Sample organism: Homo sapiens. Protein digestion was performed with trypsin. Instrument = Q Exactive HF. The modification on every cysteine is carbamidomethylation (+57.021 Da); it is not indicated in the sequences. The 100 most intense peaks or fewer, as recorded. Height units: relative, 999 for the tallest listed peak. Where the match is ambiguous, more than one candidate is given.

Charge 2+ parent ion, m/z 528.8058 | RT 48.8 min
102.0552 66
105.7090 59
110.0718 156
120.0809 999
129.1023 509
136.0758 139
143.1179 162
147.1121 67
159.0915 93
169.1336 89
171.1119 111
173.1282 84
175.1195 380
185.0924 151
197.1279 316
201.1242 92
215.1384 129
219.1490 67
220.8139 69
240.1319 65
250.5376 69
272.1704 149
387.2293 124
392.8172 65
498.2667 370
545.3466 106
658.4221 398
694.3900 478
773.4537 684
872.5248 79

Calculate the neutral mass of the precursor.
1055.597 Da, found by subtracting 1.00728 from the m/z and multiplying the difference by 2.

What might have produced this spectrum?
[Acetyl]-AAVDLEKLR, confident

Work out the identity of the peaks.
Imm-E at 102.0552, y(1) at 175.1195, b(2) at 185.0924, y(6)^2 at 387.2293, y(4) at 545.3466, y(5) at 658.4221, y(6) at 773.4537, y(7) at 872.5248